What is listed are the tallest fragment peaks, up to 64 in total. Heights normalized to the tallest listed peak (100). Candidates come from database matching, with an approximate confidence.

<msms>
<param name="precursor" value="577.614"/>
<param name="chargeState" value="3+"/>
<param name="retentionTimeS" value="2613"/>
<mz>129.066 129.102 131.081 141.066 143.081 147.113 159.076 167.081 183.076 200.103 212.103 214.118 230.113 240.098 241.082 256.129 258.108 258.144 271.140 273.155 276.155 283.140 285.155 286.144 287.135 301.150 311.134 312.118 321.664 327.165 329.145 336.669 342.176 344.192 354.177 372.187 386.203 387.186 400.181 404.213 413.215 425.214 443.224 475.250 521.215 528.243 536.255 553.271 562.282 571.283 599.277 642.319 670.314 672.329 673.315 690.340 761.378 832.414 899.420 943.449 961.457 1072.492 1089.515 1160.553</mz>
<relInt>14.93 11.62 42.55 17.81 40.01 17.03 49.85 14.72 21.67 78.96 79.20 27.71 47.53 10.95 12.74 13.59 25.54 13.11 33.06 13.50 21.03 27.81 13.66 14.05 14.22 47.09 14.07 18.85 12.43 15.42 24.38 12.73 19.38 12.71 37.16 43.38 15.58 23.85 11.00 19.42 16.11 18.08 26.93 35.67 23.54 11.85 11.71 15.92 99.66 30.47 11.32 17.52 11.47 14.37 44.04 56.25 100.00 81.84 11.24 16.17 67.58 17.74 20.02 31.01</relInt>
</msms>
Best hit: ASAAAAQAQEAAQSAQEK
Match probability: 99%
Modifications: none
Formula: C69H115N23O29
Monoisotopic mass: 1729.8231 Da
Share of listed intensity explained: 88%
Bond coverage: 16 of 17
Protein match: Uncharacterized protein (AXG93_773s1690, A0A176WA71)
Observed mass: 1729.820 Da
Residues the ladder does not order: A1-S2
Assigned peaks:
129.102: y1-H2O
131.081: a2
141.066: b2-H2O
143.081: AA internal
147.113: y1
159.076: b2
200.103: AQ internal
212.103: b3-H2O
214.118: AAA internal
230.113: b3
240.098: QE-H2O internal
258.108: QE internal
258.144: y2-H2O
271.140: AAQ internal
273.155: a4
276.155: y2
283.140: b4-H2O
285.155: AAAA internal
287.135: AQS internal
301.150: b4
311.134: AQE-H2O internal
329.145: AQE internal
336.669: y6-H2O 2+
342.176: AAAQ internal
344.192: a5
354.177: b5-H2O
372.187: b5
386.203: y3-H2O
387.186: y3-NH3
400.181: AQEA internal
404.213: y3
425.214: b6-H2O
443.224: b6
475.250: y4
536.255: y10-H2O 2+
553.271: b7-H2O
562.282: y5
571.283: b7
642.319: b8
672.329: y6-H2O
673.315: y6-NH3
690.340: y6
761.378: y7
832.414: y8
899.420: b10
943.449: y9-H2O
961.457: y9
1072.492: y10-NH3
1089.515: y10
1160.553: y11

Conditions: The biological source of the sample is Marchantia polymorpha. Proteins were digested with trypsin. The instrument was Orbitrap Exploris 480, and the fragmentation method was HCD.